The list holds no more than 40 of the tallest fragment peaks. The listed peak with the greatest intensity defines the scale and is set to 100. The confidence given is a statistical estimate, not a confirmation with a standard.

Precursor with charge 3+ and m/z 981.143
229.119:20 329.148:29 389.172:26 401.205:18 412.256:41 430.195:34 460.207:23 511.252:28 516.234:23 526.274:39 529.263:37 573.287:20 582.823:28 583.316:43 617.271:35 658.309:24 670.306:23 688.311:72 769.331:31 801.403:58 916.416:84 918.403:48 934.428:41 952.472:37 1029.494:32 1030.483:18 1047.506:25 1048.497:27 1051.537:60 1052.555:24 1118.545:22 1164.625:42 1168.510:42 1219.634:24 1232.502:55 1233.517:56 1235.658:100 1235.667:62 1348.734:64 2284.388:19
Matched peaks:
mz,ion
1348.734,b13
1235.667,b12
1051.537,b10
1232.502,y10
1164.625,b11
1168.510,y10-CH4SO
526.274,b10²⁺
952.472,b9
582.823,b11²⁺
Hits: {"ALSSHLEDVVLALLM(+15.99)TPSEYDAFEM(+15.99)K": "60%"}
Observed mass: 2940.407 Da

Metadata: Source species: Danio rerio. Recorded for this sample: material: regenerating mandible tissue. Digestion was done with trypsin. The instrument was Q Exactive HF. The peak lists were processed by MaxQuant, which moves fragments of known charge to their 1+ m/z.